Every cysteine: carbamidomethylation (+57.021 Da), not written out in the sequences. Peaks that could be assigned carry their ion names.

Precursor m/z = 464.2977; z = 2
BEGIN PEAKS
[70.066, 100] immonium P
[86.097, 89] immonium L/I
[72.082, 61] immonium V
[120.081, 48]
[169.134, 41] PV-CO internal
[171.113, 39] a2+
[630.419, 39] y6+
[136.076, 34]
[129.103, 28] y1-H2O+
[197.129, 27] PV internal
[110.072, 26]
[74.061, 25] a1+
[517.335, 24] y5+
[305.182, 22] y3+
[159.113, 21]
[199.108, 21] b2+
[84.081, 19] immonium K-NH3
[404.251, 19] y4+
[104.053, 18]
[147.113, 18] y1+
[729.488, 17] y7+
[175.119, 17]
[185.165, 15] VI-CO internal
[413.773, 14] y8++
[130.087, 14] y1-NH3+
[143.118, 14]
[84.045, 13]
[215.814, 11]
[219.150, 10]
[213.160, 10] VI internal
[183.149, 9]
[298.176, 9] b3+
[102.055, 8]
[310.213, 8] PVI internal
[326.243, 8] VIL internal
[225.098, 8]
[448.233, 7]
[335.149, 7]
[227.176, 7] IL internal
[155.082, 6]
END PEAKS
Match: TPVILVGTK
Match confidence: secure
Next best: none close
Modifications: none
Mass error: +0.8 ppm
Intensity explained: 72%
Cleavages seen: 7 of 8
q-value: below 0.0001
From protein: Ras C3 botulinum toxin substrate 2 (EmuJ_000261400, A0A087W277)
Observed mass: 926.581 Da
Order not fixed by the main ion series: G7-T8

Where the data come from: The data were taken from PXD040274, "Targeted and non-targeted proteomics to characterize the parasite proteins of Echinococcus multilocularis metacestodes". Species of origin: Echinococcus multilocularis. Protein cleavage by trypsin. Fragmentation | HCD.